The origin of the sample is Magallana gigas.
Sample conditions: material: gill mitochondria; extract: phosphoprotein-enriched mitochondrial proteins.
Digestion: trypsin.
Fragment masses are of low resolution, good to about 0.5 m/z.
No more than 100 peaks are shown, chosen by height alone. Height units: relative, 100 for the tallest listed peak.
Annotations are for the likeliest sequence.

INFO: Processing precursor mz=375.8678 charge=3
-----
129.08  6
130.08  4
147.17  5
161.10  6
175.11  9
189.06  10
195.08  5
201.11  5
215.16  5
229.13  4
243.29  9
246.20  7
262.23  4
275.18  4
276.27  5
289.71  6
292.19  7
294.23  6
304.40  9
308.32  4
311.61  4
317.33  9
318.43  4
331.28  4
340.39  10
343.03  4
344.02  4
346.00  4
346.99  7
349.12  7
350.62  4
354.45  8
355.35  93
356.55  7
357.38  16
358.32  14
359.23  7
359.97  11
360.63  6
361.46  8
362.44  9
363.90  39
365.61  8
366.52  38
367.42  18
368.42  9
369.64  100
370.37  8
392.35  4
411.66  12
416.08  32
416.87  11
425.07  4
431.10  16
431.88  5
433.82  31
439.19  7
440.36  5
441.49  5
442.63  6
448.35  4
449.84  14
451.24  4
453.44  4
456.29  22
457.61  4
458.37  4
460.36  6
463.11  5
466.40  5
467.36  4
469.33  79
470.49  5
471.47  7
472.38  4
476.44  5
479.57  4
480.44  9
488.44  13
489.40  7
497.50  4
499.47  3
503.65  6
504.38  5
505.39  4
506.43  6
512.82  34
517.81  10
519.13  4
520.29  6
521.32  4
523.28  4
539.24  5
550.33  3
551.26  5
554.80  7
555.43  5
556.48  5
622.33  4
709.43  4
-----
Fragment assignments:
b7^2 369.64
y6^2 355.35
y8^2 469.33
y9^2 512.82
y7^2 411.66
b2 189.06
y1 147.17
y5 622.33
y2 275.18
y6 709.43
Likeliest peptide: TSDLSPHLQK
Confidence in the match: 0.99
Molecular formula: C48H80N14O17
Cleavages seen: 8 of 9
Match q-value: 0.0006
Source protein: Gamma-glutamyltranspeptidase 1 (A0A8W8LF55)
Species: Magallana gigas
Order not shown by the fragments: P6-H7